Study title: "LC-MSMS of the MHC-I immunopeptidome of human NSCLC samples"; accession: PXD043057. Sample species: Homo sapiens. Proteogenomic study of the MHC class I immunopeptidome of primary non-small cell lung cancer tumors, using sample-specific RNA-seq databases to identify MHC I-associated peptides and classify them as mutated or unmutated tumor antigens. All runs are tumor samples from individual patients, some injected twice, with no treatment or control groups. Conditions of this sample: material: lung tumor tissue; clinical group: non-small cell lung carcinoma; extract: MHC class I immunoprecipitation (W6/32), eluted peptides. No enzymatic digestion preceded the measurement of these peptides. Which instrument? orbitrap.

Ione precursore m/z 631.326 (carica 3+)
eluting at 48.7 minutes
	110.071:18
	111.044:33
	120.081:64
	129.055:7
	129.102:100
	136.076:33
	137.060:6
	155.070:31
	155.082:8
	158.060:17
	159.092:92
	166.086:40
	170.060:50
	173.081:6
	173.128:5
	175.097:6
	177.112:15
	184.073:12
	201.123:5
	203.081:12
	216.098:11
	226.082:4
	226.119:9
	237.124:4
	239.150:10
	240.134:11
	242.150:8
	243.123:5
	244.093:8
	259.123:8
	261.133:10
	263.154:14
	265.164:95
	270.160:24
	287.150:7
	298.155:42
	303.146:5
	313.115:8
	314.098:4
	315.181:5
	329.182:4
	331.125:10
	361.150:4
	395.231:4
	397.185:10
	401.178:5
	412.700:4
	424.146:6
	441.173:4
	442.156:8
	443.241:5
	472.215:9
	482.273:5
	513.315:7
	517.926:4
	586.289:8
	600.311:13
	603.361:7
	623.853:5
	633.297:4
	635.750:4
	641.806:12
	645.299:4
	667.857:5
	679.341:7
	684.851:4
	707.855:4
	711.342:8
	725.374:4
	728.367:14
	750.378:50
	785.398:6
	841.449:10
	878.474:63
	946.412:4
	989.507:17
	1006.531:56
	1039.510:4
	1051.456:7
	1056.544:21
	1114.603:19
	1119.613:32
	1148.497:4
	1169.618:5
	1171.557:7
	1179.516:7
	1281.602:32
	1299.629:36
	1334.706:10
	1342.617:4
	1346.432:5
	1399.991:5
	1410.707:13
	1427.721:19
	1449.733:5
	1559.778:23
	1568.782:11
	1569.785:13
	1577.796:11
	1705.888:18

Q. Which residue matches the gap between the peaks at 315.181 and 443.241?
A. A gap of 128.060 fits glutamine (Q), residue mass 128.059.

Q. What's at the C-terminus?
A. It is phenylalanine (F).

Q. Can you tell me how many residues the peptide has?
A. A total of 15 residues.

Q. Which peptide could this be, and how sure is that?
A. WKQDSQLQKAREDIF
Conf.: very high

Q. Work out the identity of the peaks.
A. {"imm W": 159.092, "imm F": 120.081, "y(7)+": 878.474, "y(8)+": 1006.531, "y(6)+": 750.378, "b(2)-NH3+": 298.155, "y(1)+": 166.086, "y(9)+": 1119.613, "y(13)-H2O+": 1559.778, "y(14)+": 1705.888, "y(8)-NH3+": 989.507, "y(13)+": 1577.796, "y(11)+": 1334.706, "internal QDS": 331.125, "internal ARED": 472.215, "internal QDS-H2O": 313.115, "y(5)+": 679.341, "b(2)+": 315.181, "internal RED": 401.178, "y(12)+": 1449.733, "y(11)++": 667.857, "b(3)+": 443.241, "internal SQL": 329.182, "y(12)++": 725.374, "b(5)+": 645.299}

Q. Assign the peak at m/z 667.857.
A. m/z 667.857 is due to y(11)++, that is, the last 11 residues (SQLQKAREDIF), charge 2+.

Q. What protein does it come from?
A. Zinc-alpha-2-glycoprotein (AZGP1, P25311), residues 83 to 97.